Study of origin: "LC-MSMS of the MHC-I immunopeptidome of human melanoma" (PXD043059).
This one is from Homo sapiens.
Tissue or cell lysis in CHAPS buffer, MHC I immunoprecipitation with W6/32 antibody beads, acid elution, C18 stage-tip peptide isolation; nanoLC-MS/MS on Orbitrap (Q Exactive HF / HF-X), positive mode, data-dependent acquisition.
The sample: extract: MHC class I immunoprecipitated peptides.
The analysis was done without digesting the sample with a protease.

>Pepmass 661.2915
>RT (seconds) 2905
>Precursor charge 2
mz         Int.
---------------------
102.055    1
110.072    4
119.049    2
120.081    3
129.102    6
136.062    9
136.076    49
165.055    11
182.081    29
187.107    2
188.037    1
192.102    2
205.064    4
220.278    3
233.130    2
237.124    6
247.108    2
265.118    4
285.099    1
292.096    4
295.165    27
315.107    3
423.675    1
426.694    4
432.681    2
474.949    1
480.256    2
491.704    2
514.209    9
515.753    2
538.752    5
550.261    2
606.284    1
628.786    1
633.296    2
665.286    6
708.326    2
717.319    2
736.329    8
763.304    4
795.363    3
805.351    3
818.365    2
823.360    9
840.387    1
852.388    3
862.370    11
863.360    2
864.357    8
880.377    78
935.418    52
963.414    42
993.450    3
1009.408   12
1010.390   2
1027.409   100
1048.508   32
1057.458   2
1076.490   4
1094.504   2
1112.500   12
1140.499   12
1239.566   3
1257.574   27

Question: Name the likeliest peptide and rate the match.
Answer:
1) YTERDASGM[+15.9949]LY, probability 0.99

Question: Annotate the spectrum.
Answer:
  102.055 E immonium
  136.076 Y immonium
  182.081 y(1)
  205.064 internal-GM[+15.9949]
  237.124 a(2)
  247.108 b(2)-H2O
  265.118 b(2)
  292.096 internal-SGM[+15.9949]
  295.165 y(2)
  514.209 b(9)²⁺
  550.261 b(4)
  665.286 b(5)
  708.326 a(6)
  736.329 b(6)
  795.363 a(7)
  805.351 b(7)-H2O
  823.360 b(7)
  852.388 a(8)
  862.370 b(8)-H2O
  863.360 b(8)-NH3
  880.377 b(8)
  963.414 b(9)-CH4SO
  1009.408 b(9)-H2O
  1010.390 b(9)-NH3
  1027.409 b(9)
  1057.458 y(9)
  1094.504 y(10)-CH4SO
  1112.500 a(10)
  1140.499 b(10)

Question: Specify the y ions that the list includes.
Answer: y1, y2 and y9.